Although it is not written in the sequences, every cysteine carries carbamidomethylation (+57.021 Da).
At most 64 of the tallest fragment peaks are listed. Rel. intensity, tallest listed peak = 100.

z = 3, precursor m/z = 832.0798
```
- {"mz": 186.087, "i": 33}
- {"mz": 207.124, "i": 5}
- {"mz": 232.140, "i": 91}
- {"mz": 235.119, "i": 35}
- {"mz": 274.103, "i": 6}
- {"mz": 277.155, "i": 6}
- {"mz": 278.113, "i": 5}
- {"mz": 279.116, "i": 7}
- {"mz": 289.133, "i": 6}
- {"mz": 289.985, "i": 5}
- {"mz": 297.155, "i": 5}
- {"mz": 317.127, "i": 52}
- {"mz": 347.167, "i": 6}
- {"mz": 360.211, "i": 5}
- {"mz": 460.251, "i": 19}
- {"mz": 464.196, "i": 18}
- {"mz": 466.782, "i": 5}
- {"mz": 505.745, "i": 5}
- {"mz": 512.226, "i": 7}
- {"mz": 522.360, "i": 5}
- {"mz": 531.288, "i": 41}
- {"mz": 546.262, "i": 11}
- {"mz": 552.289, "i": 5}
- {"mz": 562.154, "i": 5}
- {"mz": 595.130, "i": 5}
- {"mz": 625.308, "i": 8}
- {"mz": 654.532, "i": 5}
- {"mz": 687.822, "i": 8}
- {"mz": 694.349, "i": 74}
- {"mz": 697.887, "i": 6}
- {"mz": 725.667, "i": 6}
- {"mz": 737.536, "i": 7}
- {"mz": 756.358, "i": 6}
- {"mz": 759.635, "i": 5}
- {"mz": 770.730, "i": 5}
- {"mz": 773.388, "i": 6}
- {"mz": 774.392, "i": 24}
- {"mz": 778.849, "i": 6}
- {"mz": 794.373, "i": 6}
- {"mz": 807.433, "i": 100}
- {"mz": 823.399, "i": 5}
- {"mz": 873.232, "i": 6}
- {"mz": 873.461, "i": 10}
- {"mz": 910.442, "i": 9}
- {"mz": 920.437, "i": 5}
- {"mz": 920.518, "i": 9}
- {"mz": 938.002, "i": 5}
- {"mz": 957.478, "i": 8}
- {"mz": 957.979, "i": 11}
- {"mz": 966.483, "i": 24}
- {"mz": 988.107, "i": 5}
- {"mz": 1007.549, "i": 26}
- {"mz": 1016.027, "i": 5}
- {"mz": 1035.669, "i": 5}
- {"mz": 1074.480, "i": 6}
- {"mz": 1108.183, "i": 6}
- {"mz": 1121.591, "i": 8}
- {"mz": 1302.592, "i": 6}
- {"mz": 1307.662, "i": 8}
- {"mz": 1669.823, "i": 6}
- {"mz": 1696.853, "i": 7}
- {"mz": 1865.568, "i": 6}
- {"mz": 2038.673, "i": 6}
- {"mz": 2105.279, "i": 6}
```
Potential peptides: {"NAMFVPHYNLN[Deamidated]ANSIIYALN[Deamidated]GR": "98%"}
Mods: deamidation on N11 and deamidation on N20
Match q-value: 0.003
Precursor neutral mass: 2493.218 Da
Peaks accounted for:
```
- {"mz": 186.087, "i": 33} "b2"
- {"mz": 207.124, "i": 5} "internal PH-CO"
- {"mz": 232.140, "i": 91} "y2"
- {"mz": 235.119, "i": 35} "internal PH"
- {"mz": 274.103, "i": 6} "unknown"
- {"mz": 277.155, "i": 6} "internal IY"
- {"mz": 278.113, "i": 5} "internal YN"
- {"mz": 279.116, "i": 7} "internal MF"
- {"mz": 289.133, "i": 6} "a3"
- {"mz": 289.985, "i": 5} "unknown"
- {"mz": 297.155, "i": 5} "unknown"
- {"mz": 317.127, "i": 52} "b3"
- {"mz": 347.167, "i": 6} "y3"
- {"mz": 360.211, "i": 5} "unknown"
- {"mz": 460.251, "i": 19} "y4"
- {"mz": 464.196, "i": 18} "b4"
- {"mz": 466.782, "i": 5} "unknown"
- {"mz": 505.745, "i": 5} "unknown"
- {"mz": 512.226, "i": 7} "internal PHYN"
- {"mz": 522.360, "i": 5} "unknown"
- {"mz": 531.288, "i": 41} "y5"
- {"mz": 546.262, "i": 11} "unknown"
- {"mz": 552.289, "i": 5} "y10-H2O 2+"
- {"mz": 562.154, "i": 5} "unknown"
- {"mz": 595.130, "i": 5} "unknown"
- {"mz": 625.308, "i": 8} "internal PHYNL"
- {"mz": 654.532, "i": 5} "unknown"
- {"mz": 687.822, "i": 8} "unknown"
- {"mz": 694.349, "i": 74} "y6"
- {"mz": 697.887, "i": 6} "unknown"
- {"mz": 725.667, "i": 6} "unknown"
- {"mz": 737.536, "i": 7} "unknown"
- {"mz": 756.358, "i": 6} "unknown"
- {"mz": 759.635, "i": 5} "unknown"
- {"mz": 770.730, "i": 5} "unknown"
- {"mz": 773.388, "i": 6} "unknown"
- {"mz": 774.392, "i": 24} "unknown"
- {"mz": 778.849, "i": 6} "b14-H2O 2+"
- {"mz": 794.373, "i": 6} "unknown"
- {"mz": 807.433, "i": 100} "y7"
- {"mz": 823.399, "i": 5} "unknown"
- {"mz": 873.232, "i": 6} "unknown"
- {"mz": 873.461, "i": 10} "unknown"
- {"mz": 910.442, "i": 9} "unknown"
- {"mz": 920.437, "i": 5} "unknown"
- {"mz": 920.518, "i": 9} "y8"
- {"mz": 938.002, "i": 5} "unknown"
- {"mz": 957.478, "i": 8} "y17-H2O 2+"
- {"mz": 957.979, "i": 11} "y17-H2O 2+ iso1"
- {"mz": 966.483, "i": 24} "y17 2+"
- {"mz": 988.107, "i": 5} "unknown"
- {"mz": 1007.549, "i": 26} "y9"
- {"mz": 1016.027, "i": 5} "unknown"
- {"mz": 1035.669, "i": 5} "unknown"
- {"mz": 1074.480, "i": 6} "b9"
- {"mz": 1108.183, "i": 6} "unknown"
- {"mz": 1121.591, "i": 8} "y10"
- {"mz": 1302.592, "i": 6} "b11"
- {"mz": 1307.662, "i": 8} "y12"
- {"mz": 1669.823, "i": 6} "unknown"
- {"mz": 1696.853, "i": 7} "unknown"
- {"mz": 1865.568, "i": 6} "unknown"
- {"mz": 2038.673, "i": 6} "unknown"
- {"mz": 2105.279, "i": 6} "unknown"
```

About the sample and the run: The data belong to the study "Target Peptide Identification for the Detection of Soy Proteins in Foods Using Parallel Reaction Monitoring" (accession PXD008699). The sample derives from Glycine max. Recorded for this sample: material: seed (soy ingredient); extract: Tris-HCl urea DTT PVPP buffer, tryptic digest. The peptides result from digestion with trypsin. For these measurements the instrument was Q Exactive and fragmentation was done by HCD.